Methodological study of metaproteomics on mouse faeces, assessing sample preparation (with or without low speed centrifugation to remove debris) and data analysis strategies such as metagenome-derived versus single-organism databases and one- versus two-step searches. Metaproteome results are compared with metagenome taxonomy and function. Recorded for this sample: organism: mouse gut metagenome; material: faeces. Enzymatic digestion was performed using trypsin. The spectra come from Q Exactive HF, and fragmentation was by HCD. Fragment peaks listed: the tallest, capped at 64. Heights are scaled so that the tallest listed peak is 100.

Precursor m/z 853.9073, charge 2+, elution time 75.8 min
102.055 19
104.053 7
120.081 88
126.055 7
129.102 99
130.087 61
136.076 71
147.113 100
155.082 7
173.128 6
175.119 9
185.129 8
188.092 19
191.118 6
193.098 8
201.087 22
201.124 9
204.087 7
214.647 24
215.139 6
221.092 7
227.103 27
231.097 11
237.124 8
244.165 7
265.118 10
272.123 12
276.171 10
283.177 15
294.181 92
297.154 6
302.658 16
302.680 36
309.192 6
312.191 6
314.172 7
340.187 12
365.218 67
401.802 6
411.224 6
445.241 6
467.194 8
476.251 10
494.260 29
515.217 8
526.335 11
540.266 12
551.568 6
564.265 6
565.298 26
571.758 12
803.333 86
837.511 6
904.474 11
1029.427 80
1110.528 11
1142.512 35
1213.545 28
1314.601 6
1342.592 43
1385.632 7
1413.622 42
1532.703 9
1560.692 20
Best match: (pyro)-QADREGYPEIAEAFK, near certain, 99%
Monoisotopic mass: 1705.7948 Da
Precursor mass error: +3.1 ppm
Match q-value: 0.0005
Neutral mass: 1705.800 Da
Residues whose order the peaks leave open: Q1-Y7, P8-E9
Peak identities:
- y1, 147.113
- y1-H2O, 129.102
- y2, 294.181
- imm F, 120.081
- b7, 803.333
- b9, 1029.427
- imm Y, 136.076
- y3, 365.218
- y1-NH3, 130.087
- b12, 1342.592
- b13, 1413.622
- b10, 1142.512
- y4, 494.260
- b11, 1213.545
- PE internal, 227.103
- y5, 565.298
- AE internal, 201.087
- b14, 1560.692
- imm E, 102.055
- PEIAE internal, 540.266
- AEA internal, 272.123
- PEI internal, 340.187
- b10++, 571.758
- y8, 904.474
- y2-H2O, 276.171
- y4-H2O, 476.251
- a14, 1532.703
- GY-CO internal, 193.098
- b9++, 515.217
- IA internal, 185.129
- GY internal, 221.092
- a13, 1385.632
- EIA internal, 314.172
- a2, 155.082
- a12, 1314.601
- PEIA internal, 411.224